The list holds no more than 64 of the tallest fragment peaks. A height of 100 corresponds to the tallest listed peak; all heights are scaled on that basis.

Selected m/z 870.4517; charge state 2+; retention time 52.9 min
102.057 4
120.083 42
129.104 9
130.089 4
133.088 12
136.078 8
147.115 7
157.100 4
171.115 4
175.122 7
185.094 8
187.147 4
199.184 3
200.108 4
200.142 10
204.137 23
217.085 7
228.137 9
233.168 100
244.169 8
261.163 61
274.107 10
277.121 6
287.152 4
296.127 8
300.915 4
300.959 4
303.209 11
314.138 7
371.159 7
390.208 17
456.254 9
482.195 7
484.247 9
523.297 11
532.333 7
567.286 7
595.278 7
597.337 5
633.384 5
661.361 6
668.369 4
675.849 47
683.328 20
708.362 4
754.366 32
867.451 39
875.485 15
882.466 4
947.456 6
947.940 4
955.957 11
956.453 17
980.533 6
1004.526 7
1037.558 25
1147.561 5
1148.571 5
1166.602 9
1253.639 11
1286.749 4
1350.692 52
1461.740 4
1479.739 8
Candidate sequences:
#1 FIEPSEGILAC(+57.02)GYVGK (0.99)
Calculated mass: 1738.8600 Da
Intensity explained: 74%
Bonds covered: 13 of 15
Neutral mass: 1738.889 Da
Stretches of unproven order: F1-I2, G12-Y13
Peak labels: 102.057 is imm. E | 120.083 is imm. F | 129.104 is y1-H2O | 130.089 is y1-NH3 | 136.078 is imm. Y | 147.115 is y1 | 157.100 is internal VG | 171.115 is internal GI | 185.094 is internal PS | 204.137 is y2 | 217.085 is internal SE | 233.168 is a2 | 261.163 is b2 | 274.107 is internal SEG | 296.127 is internal EPS-H2O | 303.209 is y3 | 314.138 is internal EPS | 371.159 is internal PSEG | 390.208 is b3 | 484.247 is internal PSEGI | 523.297 is y5 | 597.337 is internal PSEGIL | 675.849 is y13++ | 683.328 is y6 | 754.366 is y7 | 867.451 is y8 | 980.533 is y9 | 1037.558 is y10 | 1166.602 is y11 | 1253.639 is y12 | 1350.692 is y13 | 1479.739 is y14

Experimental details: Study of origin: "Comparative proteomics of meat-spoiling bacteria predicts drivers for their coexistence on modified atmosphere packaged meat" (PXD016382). Experimental condition: material: bacterial cells; medium: meat simulation medium; time: exponential growth phase. Protein cleavage by trypsin. MS2 spectra: HCD, acquired on Q Exactive HF-X.